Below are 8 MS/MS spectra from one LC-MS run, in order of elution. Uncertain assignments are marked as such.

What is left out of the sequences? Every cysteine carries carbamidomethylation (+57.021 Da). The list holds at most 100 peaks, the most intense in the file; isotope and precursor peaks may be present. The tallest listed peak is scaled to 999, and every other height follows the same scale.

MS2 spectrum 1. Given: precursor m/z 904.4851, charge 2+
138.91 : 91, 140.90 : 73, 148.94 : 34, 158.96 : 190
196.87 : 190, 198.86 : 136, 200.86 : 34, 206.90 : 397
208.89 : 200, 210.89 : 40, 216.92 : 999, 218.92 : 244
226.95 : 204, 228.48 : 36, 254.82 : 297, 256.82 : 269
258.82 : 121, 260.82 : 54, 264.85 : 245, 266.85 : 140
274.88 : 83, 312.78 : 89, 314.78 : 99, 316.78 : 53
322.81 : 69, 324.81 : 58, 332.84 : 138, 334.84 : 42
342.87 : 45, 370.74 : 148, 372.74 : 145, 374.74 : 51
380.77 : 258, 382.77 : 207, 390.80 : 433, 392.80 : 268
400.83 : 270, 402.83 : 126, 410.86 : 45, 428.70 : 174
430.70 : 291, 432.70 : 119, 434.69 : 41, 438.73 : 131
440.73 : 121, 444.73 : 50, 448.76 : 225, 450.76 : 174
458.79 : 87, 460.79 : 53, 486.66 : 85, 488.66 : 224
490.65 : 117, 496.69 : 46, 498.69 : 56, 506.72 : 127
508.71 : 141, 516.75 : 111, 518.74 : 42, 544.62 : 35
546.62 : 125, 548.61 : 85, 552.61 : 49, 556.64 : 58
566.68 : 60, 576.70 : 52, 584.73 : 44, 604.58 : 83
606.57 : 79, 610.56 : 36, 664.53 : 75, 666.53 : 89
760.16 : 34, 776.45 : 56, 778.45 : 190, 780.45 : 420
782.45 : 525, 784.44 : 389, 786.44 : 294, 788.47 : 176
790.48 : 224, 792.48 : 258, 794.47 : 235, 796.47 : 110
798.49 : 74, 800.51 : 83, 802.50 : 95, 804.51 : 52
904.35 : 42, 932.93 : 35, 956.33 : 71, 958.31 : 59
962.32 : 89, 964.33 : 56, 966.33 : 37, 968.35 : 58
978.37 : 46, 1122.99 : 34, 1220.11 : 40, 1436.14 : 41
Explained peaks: no assignments
Sequences that fit:
* ILLVN[Deamidated]NDECIIISYK [15%]
* ILLVNN[Deamidated]DECIIISYK [15%]
* anything else [70%]

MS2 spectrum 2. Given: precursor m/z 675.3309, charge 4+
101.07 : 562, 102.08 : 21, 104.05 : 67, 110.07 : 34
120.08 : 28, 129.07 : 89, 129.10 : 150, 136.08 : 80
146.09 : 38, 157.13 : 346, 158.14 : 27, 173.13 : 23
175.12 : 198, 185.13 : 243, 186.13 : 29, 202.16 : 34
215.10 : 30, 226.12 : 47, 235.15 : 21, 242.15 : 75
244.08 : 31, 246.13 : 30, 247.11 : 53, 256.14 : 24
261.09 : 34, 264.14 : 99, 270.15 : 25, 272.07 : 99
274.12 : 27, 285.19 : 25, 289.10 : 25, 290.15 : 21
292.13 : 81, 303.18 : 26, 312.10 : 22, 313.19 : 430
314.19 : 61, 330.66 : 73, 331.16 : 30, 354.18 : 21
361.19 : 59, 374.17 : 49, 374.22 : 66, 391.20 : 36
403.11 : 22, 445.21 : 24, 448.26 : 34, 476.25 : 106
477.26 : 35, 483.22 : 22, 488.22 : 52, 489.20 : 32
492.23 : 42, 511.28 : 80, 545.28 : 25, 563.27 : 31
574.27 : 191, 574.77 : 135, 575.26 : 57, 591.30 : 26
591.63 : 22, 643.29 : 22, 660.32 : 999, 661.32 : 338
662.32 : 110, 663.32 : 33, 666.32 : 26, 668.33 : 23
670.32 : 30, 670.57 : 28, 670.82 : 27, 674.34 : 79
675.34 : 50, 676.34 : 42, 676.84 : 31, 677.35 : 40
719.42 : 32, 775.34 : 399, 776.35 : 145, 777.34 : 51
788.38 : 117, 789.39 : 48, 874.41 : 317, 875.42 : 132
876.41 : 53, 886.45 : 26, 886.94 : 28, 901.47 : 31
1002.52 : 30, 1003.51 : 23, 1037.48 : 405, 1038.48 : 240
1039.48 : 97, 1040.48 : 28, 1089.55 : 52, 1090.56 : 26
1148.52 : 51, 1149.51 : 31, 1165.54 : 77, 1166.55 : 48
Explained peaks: y1 (175.12), y2 (303.18), y3 (374.22), y4 (511.28), y4++ (256.14), y6 (788.38), y7 (901.47), y8 (1002.52), y9 (1089.55), y9++ (545.28), y15++ (886.45), y15+++ (591.30), b2 (289.10), b2-NH3 (272.07), b3-NH3 (403.11), a1 (101.07), parent-H2O++++ (670.32), parent-NH3++++ (670.57), PQQ internal (354.18), INY internal (391.20), PQQE internal (483.22), immonium M (104.05), immonium H (110.07), immonium F (120.08), immonium Y (136.08), a1 13C (102.08), y15+++ 13C (591.63), parent-NH3++++ 13C (670.82), y6 13C (789.39), y15++ 13C (886.94), y9 13C (1090.56)
Sequences that fit:
* QCMETFKPQQESLSTINYHAQR isolated at M+2 [90%]
Calculated monoisotopic mass: 2695.2483 Da
Protein's organism: Candida albicans

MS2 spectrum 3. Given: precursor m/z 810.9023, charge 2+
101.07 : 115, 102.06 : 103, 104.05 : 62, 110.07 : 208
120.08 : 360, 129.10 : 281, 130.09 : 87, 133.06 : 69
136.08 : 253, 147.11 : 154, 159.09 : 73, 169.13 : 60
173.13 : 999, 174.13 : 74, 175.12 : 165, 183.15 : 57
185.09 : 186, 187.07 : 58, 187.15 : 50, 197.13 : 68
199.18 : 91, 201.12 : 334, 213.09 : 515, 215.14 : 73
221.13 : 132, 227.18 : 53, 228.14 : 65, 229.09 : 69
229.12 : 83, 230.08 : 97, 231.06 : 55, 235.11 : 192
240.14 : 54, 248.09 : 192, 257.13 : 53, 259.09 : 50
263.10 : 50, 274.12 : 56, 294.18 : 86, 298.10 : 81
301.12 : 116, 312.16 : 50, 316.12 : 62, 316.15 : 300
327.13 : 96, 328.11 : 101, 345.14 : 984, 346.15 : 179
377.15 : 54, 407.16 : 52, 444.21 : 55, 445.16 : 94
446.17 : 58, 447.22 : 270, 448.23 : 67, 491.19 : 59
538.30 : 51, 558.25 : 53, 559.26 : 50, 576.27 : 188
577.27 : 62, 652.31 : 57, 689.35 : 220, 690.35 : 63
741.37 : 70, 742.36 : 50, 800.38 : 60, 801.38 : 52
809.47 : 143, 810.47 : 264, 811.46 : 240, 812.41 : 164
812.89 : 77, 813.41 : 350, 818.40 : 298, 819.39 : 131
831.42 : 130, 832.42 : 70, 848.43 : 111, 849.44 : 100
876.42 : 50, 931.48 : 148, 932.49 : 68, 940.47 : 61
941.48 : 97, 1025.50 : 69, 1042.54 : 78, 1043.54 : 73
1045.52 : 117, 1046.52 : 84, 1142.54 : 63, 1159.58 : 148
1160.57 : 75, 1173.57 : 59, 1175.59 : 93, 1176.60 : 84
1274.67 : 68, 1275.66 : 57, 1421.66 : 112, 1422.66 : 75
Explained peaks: y1 (133.06), y2 (248.09), y3 (345.14), y4 (444.21), b7 (876.42), b9 (1175.59), b10 (1274.67), y2-H2O (230.08), y2-NH3 (231.06), y3-H2O (327.13), y3-NH3 (328.11), a7 (848.43), immonium Q (101.07), immonium Y (136.08), immonium W (159.09), y3 13C (346.15), a7 13C (849.44), b9 13C (1176.60), b10 13C (1275.66)
Sequences that fit:
* VKDNYQQWLVPDN isolated at M+2 [75%]
* anything else [25%]

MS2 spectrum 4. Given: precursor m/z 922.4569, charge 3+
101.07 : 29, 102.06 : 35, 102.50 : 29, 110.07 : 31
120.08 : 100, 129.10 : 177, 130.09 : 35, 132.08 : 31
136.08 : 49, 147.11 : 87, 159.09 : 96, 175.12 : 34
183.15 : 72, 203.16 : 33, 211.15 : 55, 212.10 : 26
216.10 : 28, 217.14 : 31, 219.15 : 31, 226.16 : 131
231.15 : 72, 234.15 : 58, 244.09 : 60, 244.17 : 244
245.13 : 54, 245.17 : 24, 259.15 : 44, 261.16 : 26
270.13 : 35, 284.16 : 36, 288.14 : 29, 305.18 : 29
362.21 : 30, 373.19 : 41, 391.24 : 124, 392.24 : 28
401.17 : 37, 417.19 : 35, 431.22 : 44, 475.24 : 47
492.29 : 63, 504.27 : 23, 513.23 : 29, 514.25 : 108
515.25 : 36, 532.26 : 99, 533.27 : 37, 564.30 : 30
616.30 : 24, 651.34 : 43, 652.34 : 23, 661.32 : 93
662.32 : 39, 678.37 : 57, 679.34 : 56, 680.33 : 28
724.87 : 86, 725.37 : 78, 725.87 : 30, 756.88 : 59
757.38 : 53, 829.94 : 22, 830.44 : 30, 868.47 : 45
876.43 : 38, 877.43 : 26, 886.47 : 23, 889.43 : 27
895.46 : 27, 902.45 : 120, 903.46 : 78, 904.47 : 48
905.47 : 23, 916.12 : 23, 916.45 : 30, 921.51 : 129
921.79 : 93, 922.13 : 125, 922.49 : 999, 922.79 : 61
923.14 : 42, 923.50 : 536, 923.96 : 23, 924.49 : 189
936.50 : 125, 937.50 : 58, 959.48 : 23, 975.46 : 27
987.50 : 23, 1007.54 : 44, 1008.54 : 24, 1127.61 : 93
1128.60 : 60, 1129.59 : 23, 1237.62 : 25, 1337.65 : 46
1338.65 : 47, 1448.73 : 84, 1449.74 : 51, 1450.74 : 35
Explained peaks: y1 (147.11), y2 (234.15), y3 (305.18), y8 (902.45), y10 (1127.61), y10++ (564.30), y17++ (959.48), b10 (1237.62), y1-H2O (129.10), y1-NH3 (130.09), y4-NH3 (417.19), y20-H2O++ (1129.59), a2 (219.15), immonium E (102.06), immonium F (120.08), y8 13C (903.46), y8 13C2 (904.47), y8 13C3 (905.47)
Sequences that fit:
* VFNETD[Methyl]KEFLSNAEPKPIEEEASK [35%]
* VFNETDK[Methyl]EFLSNAEPKPIEEEASK [25%]
* VFNE[Methyl]TDKEFLSNAEPKPIEEEASK [20%]
* VFNETDKE[Methyl]FLSNAEPKPIEEEASK [10%]
Protein's organism: Candida albicans

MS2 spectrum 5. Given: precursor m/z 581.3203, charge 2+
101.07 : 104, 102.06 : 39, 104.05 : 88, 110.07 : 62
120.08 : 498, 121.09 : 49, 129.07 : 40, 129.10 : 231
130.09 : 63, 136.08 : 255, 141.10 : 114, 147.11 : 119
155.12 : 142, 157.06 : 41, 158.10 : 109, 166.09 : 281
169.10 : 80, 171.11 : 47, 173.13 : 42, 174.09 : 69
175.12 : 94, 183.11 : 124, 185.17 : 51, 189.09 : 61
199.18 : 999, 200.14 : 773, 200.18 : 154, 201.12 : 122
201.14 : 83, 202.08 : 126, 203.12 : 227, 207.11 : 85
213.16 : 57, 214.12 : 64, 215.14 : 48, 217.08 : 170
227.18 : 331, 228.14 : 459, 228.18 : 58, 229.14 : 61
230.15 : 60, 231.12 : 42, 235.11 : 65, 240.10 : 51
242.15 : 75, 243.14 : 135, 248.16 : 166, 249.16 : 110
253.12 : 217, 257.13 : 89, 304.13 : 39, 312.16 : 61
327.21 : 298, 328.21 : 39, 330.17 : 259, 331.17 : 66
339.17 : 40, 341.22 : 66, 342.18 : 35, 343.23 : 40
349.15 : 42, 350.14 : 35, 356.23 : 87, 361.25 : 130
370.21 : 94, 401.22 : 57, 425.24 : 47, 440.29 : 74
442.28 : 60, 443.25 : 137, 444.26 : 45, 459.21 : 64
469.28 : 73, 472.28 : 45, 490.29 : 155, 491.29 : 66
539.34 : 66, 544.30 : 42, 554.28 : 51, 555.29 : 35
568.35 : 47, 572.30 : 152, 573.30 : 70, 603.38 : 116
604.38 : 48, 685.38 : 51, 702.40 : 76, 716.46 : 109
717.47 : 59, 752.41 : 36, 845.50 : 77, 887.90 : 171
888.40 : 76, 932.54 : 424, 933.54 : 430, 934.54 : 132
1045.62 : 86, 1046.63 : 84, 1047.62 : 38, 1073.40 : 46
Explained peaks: y1 (166.09), y2 (253.12), b2 (228.14), b3 (327.21), b4 (440.29), b5 (568.35), y2-H2O (235.11), y3-H2O (349.15), y3-NH3 (350.14), a2 (200.14), VLQ internal (341.22), QVN internal (342.18), LQQ internal (370.21), VLQQ internal (469.28), immonium Q (101.07), immonium F (120.08), immonium F 13C (121.09), a2 13C (201.14), b2 13C (229.14), b3 13C (328.21)
Sequences that fit:
* NIVLQQVNSF [99%]
Calculated monoisotopic mass: 1160.6190 Da
Error: +6.1 ppm
Protein's organism: Candida albicans

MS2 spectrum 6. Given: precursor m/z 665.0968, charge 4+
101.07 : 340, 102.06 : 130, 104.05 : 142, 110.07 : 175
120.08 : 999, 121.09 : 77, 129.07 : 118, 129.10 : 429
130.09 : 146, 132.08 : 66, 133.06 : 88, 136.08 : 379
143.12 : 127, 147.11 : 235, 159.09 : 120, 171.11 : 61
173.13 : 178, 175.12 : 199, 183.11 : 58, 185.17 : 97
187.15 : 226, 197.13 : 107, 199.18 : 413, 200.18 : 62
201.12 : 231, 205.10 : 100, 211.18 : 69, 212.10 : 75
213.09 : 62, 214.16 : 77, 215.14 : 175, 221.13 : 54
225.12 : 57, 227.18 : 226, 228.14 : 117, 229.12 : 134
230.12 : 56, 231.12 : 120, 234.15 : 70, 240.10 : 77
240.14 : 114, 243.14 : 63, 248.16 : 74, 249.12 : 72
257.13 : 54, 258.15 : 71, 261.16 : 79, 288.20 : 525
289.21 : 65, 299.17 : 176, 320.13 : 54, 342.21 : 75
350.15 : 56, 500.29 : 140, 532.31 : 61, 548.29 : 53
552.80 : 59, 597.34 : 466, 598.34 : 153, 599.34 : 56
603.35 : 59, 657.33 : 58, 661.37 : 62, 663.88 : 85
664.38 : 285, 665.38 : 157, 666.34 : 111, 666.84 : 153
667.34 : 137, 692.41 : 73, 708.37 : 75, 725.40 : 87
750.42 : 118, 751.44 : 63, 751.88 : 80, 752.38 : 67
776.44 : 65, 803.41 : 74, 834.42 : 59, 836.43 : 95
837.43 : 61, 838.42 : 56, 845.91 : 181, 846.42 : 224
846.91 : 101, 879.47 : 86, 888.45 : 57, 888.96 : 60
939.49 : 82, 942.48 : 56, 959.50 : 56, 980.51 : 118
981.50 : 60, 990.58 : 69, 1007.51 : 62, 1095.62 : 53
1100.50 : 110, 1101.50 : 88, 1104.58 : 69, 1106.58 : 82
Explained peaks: y1 (175.12), y2 (288.20), y4 (500.29), y5 (597.34), y5++ (299.17), y6 (725.40), b2 (227.18), b8 (942.48), b12++ (751.88), b14++ (845.91), y6-NH3 (708.37), y7-NH3 (836.43), b4-NH3++ (234.15), a2 (199.18), immonium Q (101.07), immonium E (102.06), immonium M (104.05), immonium F (120.08), immonium F 13C (121.09), a2 13C (200.18), y2 13C (289.21), y5 13C (598.34), y5 13C2 (599.34), y7-NH3 13C (837.43), b14++ 13C (846.42)
Sequences that fit:
* ILEKDVDEFRQEMGIQQPPDLR isolated at M+1 [90%]
Calculated monoisotopic mass: 2655.3327 Da
Protein's organism: Candida albicans

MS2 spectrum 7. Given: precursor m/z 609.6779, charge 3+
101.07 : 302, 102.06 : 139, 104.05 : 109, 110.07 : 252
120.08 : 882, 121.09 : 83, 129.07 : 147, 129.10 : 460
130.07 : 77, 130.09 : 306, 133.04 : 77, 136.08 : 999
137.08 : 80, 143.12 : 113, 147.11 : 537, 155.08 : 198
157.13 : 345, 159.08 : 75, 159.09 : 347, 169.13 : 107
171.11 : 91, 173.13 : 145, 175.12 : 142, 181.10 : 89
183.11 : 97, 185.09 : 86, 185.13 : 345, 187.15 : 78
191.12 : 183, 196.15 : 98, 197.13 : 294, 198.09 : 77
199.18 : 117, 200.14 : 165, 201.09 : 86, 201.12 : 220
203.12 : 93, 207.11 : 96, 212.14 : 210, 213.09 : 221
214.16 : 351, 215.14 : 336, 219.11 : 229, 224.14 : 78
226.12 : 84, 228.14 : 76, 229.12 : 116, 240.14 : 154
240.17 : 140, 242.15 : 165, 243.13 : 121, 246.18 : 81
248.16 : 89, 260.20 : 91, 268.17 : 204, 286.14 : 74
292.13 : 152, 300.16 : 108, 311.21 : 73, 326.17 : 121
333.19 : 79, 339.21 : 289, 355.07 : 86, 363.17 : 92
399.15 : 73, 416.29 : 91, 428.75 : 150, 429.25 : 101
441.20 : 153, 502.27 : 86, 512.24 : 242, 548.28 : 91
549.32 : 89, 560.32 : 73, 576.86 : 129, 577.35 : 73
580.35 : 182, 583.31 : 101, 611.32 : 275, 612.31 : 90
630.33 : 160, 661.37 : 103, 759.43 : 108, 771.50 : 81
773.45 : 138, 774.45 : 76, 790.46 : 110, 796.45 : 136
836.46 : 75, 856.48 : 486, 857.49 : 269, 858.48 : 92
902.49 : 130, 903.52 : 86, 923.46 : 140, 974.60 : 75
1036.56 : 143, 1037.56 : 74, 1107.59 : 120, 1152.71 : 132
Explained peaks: y1 (147.11), y2 (246.18), y3++ (173.13), y4 (416.29), y7 (759.43), y8 (856.48), y8++ (428.75), b2 (242.15), b3 (339.21), b6 (580.35), y1-H2O (129.10), y1-NH3 (130.09), b2-H2O (224.14), a1 (101.07), a2 (214.16), a3 (311.21), IPG internal (268.17), DAV internal (286.14), IDA internal (300.16), PDI internal (326.17), AYQ internal (363.17), PDID internal (441.20), PGIAY internal (502.27), PDIDA internal (512.24), PGIAYQ internal (630.33), immonium Y (136.08), immonium Y 13C (137.08), y8++ 13C (429.25), y8 13C (857.49)
Sequences that fit:
* QIPGIAYQVPDIDAVVK isolated at M+1 [99%]
Calculated monoisotopic mass: 1824.9985 Da
Protein's organism: Candida albicans

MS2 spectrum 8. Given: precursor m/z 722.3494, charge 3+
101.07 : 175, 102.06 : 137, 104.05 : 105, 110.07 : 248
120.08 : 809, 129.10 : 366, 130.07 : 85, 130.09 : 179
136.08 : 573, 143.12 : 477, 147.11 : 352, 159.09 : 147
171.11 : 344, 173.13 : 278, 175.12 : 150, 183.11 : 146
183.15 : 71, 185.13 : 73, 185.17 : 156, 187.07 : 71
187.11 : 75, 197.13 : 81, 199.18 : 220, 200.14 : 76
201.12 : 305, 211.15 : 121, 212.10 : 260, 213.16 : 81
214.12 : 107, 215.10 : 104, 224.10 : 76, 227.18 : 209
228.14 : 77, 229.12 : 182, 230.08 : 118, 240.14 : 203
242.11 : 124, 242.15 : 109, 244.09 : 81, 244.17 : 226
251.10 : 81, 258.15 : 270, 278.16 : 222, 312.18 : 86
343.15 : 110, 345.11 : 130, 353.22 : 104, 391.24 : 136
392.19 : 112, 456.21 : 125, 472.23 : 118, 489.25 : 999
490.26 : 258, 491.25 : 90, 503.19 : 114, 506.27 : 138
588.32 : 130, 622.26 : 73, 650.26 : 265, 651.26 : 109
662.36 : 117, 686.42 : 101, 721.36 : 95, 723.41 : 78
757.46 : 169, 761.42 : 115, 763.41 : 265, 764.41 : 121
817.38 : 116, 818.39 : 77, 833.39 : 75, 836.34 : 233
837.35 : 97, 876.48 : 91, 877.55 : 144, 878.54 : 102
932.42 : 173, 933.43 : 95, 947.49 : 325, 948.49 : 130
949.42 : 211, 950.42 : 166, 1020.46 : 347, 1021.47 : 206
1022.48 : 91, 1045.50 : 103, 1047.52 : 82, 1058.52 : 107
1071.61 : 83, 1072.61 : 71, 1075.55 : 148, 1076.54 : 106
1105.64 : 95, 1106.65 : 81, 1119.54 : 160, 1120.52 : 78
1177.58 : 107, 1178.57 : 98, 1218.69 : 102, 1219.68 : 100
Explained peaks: y1 (147.11), y2 (278.16), y4 (489.25), y5 (588.32), y8 (932.42), y9 (1045.50), b4 (503.19), b5 (650.26), b6 (836.34), b7 (949.42), b8 (1020.46), b9 (1119.54), y1-H2O (129.10), y1-NH3 (130.09), y4-NH3 (472.23), a2 (251.10), a5 (622.26), PNM internal (343.15), DND internal (345.11), immonium M (104.05), immonium H (110.07), immonium F (120.08), immonium Y (136.08), immonium W (159.09), y4 13C (490.26), b5 13C (651.26), b6 13C (837.35), y8 13C (933.43), b7 13C (950.42), b8 13C (1021.47), b8 13C2 (1022.48)
Sequences that fit:
* DYSHFWLAVLDNDVPNMK isolated at M+1 [99%]
Calculated monoisotopic mass: 2163.0095 Da
Protein's organism: Candida albicans

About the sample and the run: The specimen is from Candida albicans. The sample: material: isolated mitochondria; extract: FASP trypsin digest. Enzymatic digestion was performed using trypsin. Setup: LTQ Orbitrap Elite, HCD.